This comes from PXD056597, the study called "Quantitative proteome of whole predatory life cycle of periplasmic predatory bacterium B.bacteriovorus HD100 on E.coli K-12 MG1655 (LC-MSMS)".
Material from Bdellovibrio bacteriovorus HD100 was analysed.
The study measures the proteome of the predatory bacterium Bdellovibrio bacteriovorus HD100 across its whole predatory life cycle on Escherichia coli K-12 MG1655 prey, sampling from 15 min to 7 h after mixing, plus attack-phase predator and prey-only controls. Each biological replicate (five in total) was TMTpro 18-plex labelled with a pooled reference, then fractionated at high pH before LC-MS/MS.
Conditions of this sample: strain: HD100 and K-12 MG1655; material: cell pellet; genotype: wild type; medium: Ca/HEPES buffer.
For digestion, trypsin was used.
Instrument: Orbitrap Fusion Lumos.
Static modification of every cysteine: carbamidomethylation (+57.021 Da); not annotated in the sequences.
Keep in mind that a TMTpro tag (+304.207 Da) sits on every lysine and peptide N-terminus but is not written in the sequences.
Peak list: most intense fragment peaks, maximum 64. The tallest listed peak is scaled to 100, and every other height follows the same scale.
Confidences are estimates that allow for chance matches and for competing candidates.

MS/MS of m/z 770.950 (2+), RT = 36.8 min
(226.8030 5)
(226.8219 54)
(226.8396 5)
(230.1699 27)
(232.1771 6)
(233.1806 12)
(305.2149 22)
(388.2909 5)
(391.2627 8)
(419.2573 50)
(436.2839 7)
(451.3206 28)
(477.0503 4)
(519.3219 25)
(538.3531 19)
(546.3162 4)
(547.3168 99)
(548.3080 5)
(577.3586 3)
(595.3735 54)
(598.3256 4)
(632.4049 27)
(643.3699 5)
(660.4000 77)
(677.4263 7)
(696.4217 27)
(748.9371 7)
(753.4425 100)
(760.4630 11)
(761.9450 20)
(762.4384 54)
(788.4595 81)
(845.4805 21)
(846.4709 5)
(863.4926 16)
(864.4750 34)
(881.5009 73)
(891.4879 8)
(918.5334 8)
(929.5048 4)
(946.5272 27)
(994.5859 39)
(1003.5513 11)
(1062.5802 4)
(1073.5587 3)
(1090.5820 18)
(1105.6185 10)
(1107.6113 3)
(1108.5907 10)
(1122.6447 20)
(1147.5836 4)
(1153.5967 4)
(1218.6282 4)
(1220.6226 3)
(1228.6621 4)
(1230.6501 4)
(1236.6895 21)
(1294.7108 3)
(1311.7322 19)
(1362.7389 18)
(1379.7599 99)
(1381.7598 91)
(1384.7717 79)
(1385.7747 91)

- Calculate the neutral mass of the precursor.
  Using (m/z − 1.00728) × 2, the mass is 1539.885 Da.

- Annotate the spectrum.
  y5 at 753.44, b2 at 547.32, b4 at 788.46, b3 at 660.40, y6 at 881.50, y3 at 595.37, prec-NH3(2+) at 762.44, b1 at 419.26, y7 at 994.59, y6-NH3 at 864.48, y1 at 451.32, b6 at 946.53, a3 at 632.40, y4 at 696.42, a2 at 519.32, cleaved tag at 305.21, b5 at 845.48, prec-H2O(2+) at 761.95, y8 at 1122.64, y2 at 538.35, b8 at 1090.58, y6-H2O at 863.49, a4 at 760.46, b7 at 1003.55, y8-NH3 at 1105.62, a6 at 918.53, a1 at 391.26, b3-NH3 at 643.37, a8 at 1062.58, b6-NH3 at 929.50, b8-NH3 at 1073.56, y3-H2O at 577.36

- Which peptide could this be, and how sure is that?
    NQIQGTGSK, probability 99%

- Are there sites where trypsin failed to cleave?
  None.

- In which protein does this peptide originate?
  Gamma-glutamylcyclotransferase (Bd1350, Q6MNB0), residues 13 to 21.

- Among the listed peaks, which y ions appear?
  y1, y2, y3, y4, y5, y6, y7 and y8.